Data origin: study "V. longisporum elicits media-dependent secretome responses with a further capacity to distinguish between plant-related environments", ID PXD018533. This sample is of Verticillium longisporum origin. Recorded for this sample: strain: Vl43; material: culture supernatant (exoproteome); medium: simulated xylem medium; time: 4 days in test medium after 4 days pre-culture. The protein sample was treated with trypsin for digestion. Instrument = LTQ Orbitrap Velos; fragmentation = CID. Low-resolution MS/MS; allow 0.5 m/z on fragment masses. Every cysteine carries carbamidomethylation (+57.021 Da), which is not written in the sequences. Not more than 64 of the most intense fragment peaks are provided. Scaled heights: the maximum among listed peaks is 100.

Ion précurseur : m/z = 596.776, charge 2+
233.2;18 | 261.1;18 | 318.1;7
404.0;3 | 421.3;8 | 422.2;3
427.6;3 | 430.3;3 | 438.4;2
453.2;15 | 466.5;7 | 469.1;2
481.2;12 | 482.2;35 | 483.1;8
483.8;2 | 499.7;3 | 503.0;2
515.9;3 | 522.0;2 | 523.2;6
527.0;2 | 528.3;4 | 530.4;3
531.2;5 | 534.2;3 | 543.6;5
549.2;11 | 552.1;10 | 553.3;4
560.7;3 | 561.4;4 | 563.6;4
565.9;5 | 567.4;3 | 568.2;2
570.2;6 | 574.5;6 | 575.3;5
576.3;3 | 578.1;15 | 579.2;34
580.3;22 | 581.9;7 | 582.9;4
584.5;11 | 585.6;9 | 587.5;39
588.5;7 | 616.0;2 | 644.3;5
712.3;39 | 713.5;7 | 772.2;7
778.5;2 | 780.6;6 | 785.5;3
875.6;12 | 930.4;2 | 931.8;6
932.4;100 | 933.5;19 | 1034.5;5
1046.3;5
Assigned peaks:
ion	m/z
a2	233.2
b2	261.1
b3	318.1
y3	421.3
a4	453.2
b4	481.2
y4	549.2
precursor-H2O(2+)	587.5
b5	644.3
y5	712.3
y5 isotope	713.5
b6	772.2
y6	875.6
y7	932.4
y7 isotope	933.5
b8	1046.3
Top candidate: FIGYYQNCK (99%)
Modifications: only the fixed ones
Monoisotopic mass: 1191.5383 Da
Share of listed intensity explained: 52%
Backbone bonds with an ion: 6 of 8
Neutral mass: 1191.537 Da
Peptide ends: one end was not made by the enzyme
Stretches of unproven order: F1-I2, N7-C8